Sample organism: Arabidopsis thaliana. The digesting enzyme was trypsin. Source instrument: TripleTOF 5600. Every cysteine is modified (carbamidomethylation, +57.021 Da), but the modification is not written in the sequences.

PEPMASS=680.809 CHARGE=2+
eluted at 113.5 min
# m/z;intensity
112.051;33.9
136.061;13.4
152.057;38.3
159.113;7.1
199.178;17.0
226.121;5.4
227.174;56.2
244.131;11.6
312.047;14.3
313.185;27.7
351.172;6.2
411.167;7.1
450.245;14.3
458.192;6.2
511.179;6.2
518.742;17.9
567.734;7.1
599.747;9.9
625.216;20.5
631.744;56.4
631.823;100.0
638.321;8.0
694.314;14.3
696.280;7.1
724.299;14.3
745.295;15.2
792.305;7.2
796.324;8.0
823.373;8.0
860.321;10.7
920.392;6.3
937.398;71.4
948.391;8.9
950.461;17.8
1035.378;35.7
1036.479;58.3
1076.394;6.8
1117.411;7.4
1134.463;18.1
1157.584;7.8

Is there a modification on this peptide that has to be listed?
Yes; phosphorylation on S10.

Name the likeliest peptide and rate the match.
LLVNEDEHPS[+79.9663]K - firm, 99%

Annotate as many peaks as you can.
a_2 199.178; b_2 227.174; y_3-H3PO4 313.185; y_3 411.167; y_4-H3PO4 450.245; internal VNED 458.192; internal EDEH 511.179; y_9-H3PO4^2+ 518.742; y_9^2+ 567.734; parent-H3PO4^2+ 631.823; y_6-H3PO4 694.314; y_6 792.305; y_7-H3PO4 823.373; y_8-H3PO4 937.398; b_8 950.461; y_8 1035.378; y_9-H3PO4 1036.479; y_9-NH3 1117.411; y_9 1134.463

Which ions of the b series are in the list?
b2 and b8.

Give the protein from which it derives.
Pyridoxal phosphate (PLP)-dependent transferases superfamily protein (At5g66950, A0A5S9YHY8), residues 641 to 651 (not unique: other genes encoding it, 3).

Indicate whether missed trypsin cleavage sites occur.
It has none.